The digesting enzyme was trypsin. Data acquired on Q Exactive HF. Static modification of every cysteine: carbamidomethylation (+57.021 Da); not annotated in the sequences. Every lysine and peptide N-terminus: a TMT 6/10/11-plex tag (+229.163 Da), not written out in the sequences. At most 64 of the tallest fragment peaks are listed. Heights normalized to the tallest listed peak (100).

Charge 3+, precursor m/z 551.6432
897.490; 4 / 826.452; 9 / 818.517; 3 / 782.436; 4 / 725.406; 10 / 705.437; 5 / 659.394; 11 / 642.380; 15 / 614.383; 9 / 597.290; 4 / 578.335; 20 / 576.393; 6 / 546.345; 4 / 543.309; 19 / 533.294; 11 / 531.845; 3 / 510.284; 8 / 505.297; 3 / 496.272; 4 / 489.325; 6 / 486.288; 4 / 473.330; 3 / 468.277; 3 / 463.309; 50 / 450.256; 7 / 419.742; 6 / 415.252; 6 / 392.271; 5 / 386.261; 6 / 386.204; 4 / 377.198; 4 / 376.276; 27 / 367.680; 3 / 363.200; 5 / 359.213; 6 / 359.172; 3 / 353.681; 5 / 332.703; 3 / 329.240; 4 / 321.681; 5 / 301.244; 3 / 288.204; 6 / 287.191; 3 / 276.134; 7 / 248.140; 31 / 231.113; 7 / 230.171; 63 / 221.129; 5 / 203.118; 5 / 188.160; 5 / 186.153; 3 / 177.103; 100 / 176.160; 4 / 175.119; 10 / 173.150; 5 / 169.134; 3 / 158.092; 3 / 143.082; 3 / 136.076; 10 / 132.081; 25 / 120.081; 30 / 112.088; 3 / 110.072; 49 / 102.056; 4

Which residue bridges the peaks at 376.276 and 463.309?
For a gap of 87.033, the match is serine (S), with residue mass 87.032.

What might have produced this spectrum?
YGM(+15.99)HTLEISK, probability 99%

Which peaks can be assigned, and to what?
m/z 102.056: imm E
m/z 110.072: imm H
m/z 136.076: imm Y
m/z 230.171: intact tag
m/z 367.680: b4^2+
m/z 376.276: y1
m/z 450.256: b2
m/z 463.309: y2
m/z 533.294: b3-CH4SO
m/z 576.393: y3
m/z 597.290: b3
m/z 705.437: y4
m/z 818.517: y5

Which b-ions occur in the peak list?
b2, b3 and b4.

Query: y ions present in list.
y1, y2, y3, y4 and y5.

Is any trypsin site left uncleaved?
No missed cleavages.

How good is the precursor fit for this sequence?
The computed m/z is 551.6409; the error is therefore +4.1 ppm.